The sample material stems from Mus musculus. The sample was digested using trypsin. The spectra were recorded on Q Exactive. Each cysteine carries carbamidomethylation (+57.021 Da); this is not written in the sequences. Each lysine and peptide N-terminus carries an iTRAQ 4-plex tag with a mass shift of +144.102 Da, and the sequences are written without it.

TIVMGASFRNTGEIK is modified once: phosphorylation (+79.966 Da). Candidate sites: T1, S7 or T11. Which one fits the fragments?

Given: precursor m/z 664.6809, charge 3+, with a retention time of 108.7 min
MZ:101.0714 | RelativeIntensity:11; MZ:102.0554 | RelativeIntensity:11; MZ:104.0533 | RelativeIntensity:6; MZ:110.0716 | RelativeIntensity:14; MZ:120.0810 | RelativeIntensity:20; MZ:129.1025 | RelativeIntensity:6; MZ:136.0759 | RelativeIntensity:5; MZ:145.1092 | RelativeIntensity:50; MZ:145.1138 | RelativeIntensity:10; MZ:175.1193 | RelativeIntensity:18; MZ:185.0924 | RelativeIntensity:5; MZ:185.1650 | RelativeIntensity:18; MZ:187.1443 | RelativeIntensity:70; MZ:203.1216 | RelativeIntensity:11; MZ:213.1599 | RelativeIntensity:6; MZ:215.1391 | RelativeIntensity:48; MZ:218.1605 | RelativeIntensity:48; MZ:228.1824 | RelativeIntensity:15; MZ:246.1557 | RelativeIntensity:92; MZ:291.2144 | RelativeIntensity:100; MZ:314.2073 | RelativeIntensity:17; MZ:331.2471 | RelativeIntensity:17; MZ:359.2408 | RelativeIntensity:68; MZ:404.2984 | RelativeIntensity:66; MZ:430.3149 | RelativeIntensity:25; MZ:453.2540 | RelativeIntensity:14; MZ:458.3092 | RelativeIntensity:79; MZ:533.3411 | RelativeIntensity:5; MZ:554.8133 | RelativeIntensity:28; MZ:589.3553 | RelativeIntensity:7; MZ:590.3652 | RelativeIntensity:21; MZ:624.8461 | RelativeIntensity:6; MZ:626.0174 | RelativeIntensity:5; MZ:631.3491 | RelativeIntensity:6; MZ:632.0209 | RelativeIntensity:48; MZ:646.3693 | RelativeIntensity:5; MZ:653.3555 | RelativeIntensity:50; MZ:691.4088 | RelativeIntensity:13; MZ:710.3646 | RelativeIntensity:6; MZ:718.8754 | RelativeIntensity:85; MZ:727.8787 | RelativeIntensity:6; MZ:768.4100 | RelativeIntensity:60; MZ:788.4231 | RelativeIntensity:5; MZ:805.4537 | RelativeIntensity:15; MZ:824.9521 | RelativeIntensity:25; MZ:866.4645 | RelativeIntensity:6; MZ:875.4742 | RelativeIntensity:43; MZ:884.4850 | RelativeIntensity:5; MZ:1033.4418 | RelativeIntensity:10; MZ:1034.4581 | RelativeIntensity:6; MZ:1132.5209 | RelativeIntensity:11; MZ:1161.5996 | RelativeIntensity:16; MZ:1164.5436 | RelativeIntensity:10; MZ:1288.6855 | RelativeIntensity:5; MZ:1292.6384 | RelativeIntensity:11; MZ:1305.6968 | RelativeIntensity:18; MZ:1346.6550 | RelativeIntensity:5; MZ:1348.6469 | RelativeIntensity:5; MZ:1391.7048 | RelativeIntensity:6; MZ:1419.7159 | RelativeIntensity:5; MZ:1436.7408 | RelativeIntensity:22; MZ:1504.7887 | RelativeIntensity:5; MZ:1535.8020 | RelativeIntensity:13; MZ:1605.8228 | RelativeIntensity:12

The position is S7, as in TIVMGAS[Phospho]FRNTGEIK. There is a fit between y8^2 at 554.8133, y5 at 691.4088 and y6 at 805.4537 and S7, and none between y8^2 at 554.8133, y5 at 691.4088 and y6 at 805.4537 and T11. Putting the modification on S7 matches b1 at 246.1557, b2 at 359.2408 and b3 at 458.3092; putting it on T1 does not.

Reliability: 99%
Explained peaks: y1 291.2144, b1 246.1557, y12-98^2 718.8754, b3 458.3092, b2 359.2408, y2 404.2984, y13-98^2 768.4100, cleaved tag 145.1092, y11-98^2 653.3555, p-98^3 632.0209, a1 218.1605, y8^2 554.8133, a3 430.3149, y14-98^2 824.9521, y12-98 1436.7408, y4 590.3652, Imm-F 120.0810, y11-98 1305.6968, int IV-28 185.1650, a2 331.2471, y6 805.4537, y5 691.4088, y13-98 1535.8020, Imm-E 102.0554, b4 589.3553, int IV 213.1599, Imm-M 104.0533, y10-98^2 624.8461, y10 1346.6550, y6-17 788.4231, b5 646.3693, y3 533.3411